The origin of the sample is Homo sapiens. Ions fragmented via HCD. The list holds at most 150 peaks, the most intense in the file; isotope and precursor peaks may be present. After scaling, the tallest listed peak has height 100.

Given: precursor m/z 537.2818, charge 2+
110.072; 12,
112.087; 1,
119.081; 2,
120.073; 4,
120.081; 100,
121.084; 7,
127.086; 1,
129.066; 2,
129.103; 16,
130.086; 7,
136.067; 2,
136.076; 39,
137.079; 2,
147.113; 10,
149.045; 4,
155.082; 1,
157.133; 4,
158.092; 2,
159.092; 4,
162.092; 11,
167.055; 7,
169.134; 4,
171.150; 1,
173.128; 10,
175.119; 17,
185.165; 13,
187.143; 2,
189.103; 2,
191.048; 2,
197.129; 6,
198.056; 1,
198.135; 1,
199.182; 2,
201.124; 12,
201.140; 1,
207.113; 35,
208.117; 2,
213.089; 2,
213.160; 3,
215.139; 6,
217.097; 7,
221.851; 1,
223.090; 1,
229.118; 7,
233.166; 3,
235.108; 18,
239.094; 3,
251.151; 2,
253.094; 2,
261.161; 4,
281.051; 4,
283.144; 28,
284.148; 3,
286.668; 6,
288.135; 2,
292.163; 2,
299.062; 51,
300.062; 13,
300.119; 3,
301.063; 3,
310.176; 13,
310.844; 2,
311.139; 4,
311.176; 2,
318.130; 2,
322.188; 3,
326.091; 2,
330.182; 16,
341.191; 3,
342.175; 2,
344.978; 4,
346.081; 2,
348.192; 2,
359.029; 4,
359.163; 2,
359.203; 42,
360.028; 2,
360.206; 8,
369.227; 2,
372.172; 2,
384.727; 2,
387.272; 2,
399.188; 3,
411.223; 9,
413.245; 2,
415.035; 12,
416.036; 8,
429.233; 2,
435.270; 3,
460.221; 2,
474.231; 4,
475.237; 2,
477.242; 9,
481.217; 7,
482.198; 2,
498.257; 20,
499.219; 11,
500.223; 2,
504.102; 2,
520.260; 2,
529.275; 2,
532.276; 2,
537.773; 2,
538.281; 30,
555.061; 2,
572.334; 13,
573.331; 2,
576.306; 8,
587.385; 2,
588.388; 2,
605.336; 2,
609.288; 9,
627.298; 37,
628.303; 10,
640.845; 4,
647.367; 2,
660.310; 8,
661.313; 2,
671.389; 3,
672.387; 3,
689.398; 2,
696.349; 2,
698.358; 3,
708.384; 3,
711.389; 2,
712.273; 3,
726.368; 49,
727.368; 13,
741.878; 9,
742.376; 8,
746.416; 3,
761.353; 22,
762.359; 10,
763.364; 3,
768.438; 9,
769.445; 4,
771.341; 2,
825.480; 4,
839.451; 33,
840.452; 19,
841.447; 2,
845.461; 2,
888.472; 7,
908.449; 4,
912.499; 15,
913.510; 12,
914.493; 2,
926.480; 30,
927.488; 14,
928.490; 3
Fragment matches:
y1 +K	147.113
y2 +Y	310.176
y3 +T	411.223
y4 +S	498.257
y5 +E	627.298
y6 +V	726.368
y7 +L	839.451
y8 +S	926.480
b2 +FS	235.108
b3 +L	348.192
b5 +VE	576.306
y1-18	129.103
y1-17	130.086
y2-18	292.163
y5-18	609.288
b2-18	217.097
b3-18	330.182
a2	207.113
internal-SL-28	173.128
internal-LV-28	185.165
internal-SL	201.124
internal-LV	213.160
internal-VE	229.118
internal-EST-18	300.119
internal-EST	318.130
internal-SLVE	429.233
imm(F)	120.081
imm(Y)	136.076
imm(F) 13C	121.084
imm(Y) 13C	137.079
a2 13C	208.117
y2 13C	311.176
y5 13C	628.303
y6 13C	727.368
y7 13C	840.452
y8 13C	927.488
y8 13C2	928.490
Peptide: FSLVESTYK [almost certain, 99%]
Chemical formula: C50H76N10O16 | Theoretical neutral mass: 1072.5441 Da | Precursor error: +4.6 ppm | Matched intensity: 49% | Organism: Homo sapiens | Precursor neutral mass: 1072.549 Da | Stretches of unproven order: none